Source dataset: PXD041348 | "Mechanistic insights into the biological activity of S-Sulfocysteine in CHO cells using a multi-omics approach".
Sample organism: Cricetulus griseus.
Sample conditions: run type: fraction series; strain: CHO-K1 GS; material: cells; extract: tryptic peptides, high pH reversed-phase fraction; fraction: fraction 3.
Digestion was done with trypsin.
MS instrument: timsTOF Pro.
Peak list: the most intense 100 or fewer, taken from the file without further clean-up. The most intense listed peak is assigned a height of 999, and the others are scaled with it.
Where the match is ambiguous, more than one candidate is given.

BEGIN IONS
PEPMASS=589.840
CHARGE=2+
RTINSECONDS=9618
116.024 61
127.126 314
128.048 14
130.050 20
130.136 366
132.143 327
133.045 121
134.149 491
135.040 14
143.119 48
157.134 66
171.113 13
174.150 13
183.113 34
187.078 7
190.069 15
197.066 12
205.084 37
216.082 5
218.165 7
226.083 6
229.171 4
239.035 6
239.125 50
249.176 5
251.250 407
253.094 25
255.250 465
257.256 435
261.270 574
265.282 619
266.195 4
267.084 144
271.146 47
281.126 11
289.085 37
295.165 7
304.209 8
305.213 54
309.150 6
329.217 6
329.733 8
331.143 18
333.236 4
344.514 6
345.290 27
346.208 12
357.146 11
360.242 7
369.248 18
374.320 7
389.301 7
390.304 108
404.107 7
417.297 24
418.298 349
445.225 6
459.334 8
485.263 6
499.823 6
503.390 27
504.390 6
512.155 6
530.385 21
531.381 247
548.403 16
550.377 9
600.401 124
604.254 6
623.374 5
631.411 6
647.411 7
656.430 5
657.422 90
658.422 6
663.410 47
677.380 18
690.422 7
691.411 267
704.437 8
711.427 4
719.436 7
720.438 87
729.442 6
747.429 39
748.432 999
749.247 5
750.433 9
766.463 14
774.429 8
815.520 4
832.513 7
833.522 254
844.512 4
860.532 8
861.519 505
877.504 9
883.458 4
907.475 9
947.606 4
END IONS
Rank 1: (tmtpro)-LLC(cam)GLLAD
Confidence in the match: almost certain, 98%
Theoretical neutral mass: 1177.6701 Da; Explained intensity: 53%; Protein: Macrophage migration inhibitory factor (Mif, G3HY08); Measured neutral mass: 1177.665 Da
Assignments: 127.126 is reporter, 130.136 is reporter, 132.143 is reporter, 134.149 is reporter, 205.084 is y2, 305.213 is cleaved tag, 331.143 is internal LC(cam)G, 390.304 is a1, 418.298 is b1, 503.390 is a2, 504.390 is a2 iso1, 531.381 is b2, 691.411 is b3, 720.438 is a4, 748.432 is b4, 833.522 is a5, 861.519 is b5